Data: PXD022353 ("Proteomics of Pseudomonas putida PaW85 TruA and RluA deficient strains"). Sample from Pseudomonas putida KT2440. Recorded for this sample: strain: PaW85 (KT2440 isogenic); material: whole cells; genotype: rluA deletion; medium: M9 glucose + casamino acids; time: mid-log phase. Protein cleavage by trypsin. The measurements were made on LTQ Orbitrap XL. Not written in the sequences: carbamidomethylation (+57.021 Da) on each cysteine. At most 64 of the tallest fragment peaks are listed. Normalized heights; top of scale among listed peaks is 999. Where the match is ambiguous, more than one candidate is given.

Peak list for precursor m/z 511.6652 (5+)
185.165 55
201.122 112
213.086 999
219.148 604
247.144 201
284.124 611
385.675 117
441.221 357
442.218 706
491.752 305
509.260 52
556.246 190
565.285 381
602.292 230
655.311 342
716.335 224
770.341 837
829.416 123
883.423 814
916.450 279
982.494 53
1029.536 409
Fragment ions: b2 201.122, PD internal 213.086, FV-CO internal 219.148, FV internal 247.144, PDA internal 284.124, y6²⁺ 385.675, y3 441.221, y7²⁺ 442.218, y8²⁺ 491.752, y13³⁺ 509.260, y4 556.246, y9²⁺ 565.285, y5 655.311, y6 770.341, y7 883.423, b10 916.450, y8 982.494, b11 1029.536
Suggested sequence: SLGGIKDMGGLPDALFVIDVDHER - 0.90
Modified residues: none
Elemental formula: C112H180N30O36S
Calculated monoisotopic mass: 2553.2897 Da
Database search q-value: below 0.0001
Measured neutral mass: 2553.290 Da